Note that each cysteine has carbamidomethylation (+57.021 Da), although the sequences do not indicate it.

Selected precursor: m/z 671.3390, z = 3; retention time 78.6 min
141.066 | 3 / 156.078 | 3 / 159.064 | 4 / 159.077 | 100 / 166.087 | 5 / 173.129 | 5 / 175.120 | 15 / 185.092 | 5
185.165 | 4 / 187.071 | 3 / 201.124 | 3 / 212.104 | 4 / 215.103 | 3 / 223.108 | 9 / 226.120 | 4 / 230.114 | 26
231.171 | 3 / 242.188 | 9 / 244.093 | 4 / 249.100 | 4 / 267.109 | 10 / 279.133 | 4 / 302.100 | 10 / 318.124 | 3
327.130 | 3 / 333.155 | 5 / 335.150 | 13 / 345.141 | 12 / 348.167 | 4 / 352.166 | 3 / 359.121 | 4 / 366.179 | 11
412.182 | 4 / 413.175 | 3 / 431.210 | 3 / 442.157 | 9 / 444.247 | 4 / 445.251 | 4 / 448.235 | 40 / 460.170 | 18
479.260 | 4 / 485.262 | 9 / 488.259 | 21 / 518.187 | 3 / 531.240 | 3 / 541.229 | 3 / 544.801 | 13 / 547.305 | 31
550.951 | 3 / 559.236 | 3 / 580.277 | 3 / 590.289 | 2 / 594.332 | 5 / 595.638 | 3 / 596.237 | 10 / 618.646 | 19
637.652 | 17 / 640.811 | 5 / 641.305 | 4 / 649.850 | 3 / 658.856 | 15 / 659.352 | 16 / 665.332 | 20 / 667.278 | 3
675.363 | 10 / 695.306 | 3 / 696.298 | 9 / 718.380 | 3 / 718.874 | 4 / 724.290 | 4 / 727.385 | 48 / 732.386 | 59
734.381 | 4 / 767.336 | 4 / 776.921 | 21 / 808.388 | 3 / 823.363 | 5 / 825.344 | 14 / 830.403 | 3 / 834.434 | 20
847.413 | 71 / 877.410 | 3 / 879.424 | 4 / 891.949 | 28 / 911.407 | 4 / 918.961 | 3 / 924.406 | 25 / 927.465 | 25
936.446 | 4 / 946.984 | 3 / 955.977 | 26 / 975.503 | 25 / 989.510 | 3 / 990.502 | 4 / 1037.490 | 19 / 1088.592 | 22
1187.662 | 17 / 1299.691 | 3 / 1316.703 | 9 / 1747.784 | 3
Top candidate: TGADDVHEVLKDGQVLCR
ID confidence: very high, 99%
Chemical formula: C83H138N26O30S
Calculated monoisotopic mass: 2010.9793 Da
Precursor error: +7.9 ppm
Matched intensity: 86%
Backbone bonds with an ion: 17 of 17
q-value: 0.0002
Measured neutral mass: 2010.995 Da
Residues whose order the peaks leave open: none
Ion assignments:
141.07  b2-H2O
159.08  b2
175.12  y1
187.07  internal-AD
212.10  b3-H2O
215.10  internal-DV
230.11  b3
242.19  internal-LK
244.09  internal-GAD
249.10  internal-HE-H2O
267.11  internal-HE
302.10  internal-ADD
318.12  y2-NH3
327.13  b4-H2O
335.15  y2
345.14  b4
348.17  internal-VHE-H2O
352.17  internal-DVH
359.12  internal-GADD
366.18  internal-VHE
413.18  b8^2+
431.21  y3-NH3
442.16  b5-H2O
448.24  y3
460.17  b5
479.26  internal-HEVL
488.26  y8^2+
531.24  a6
541.23  b6-H2O
544.80  y9^2+
547.31  y4
559.24  b6
594.33  y10^2+
618.65  y16^3+
637.65  y17^3+
640.81  b12^2+
649.85  y11-H2O^2+
658.86  y11^2+
659.35  y11^2+ 13C
665.33  prec-H2O^3+
675.36  y5
696.30  b7
718.38  y12-H2O^2+
718.87  y12-NH3^2+
727.39  y12^2+
732.39  y6
776.92  y13^2+
825.34  b8
834.43  y14^2+
847.41  y7
891.95  y15^2+
918.96  y16-NH3^2+
924.41  b9
927.47  y16^2+
955.98  y17^2+
975.50  y8
1037.49  b10
1088.59  y9
1187.66  y10
1299.69  y11-NH3
1316.70  y11

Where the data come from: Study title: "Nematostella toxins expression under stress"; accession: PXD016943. Sampled organism(s): Nematostella vectensis. Sample conditions: material: whole polyps (3 females pooled); strain: North Carolina population; treatment: control (20 °C, normal conditions). Digestion enzyme: trypsin. Measured on Q Exactive (HCD).